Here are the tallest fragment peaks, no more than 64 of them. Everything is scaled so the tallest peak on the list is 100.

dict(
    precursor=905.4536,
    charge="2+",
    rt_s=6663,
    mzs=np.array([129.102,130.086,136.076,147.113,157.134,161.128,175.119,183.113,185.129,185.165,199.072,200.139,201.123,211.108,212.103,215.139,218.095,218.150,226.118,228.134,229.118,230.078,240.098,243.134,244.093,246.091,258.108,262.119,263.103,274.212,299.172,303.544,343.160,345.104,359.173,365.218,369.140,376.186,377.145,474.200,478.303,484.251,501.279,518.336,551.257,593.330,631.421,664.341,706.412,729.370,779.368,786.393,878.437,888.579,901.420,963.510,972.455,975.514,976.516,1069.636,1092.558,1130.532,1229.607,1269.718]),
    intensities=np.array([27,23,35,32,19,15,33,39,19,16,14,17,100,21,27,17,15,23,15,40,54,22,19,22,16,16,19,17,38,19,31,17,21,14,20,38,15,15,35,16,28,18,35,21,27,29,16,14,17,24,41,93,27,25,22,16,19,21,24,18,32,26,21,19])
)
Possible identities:
* EVFDNLEQEIDLFAK, probability 90%
Mods: none
Calculated mass: 1808.8832 Da
Matched intensity: 32%
Cleavages seen: 10 of 14
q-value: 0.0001
Assignments: {"y1-H2O": 129.102, "y1-NH3": 130.086, "y1": 147.113, "y2-H2O": 200.139, "a2": 201.123, "b2-H2O": 211.108, "y2": 218.150, "b2": 229.118, "int DNL": 343.160, "y3": 365.218, "b3": 376.186, "int FDN": 377.145, "y4": 478.303, "y5": 593.330, "y6": 706.412, "y8": 963.510, "y9": 1092.558}

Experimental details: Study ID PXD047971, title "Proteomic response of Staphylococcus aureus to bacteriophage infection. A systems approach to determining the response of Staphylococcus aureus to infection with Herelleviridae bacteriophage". Source organism: Staphylococcus aureus. Experimental condition: strain: SA191REV (sequence type 239); material: cells; medium: LB. The digesting enzyme was trypsin. Note that the instrument was Q Exactive HF.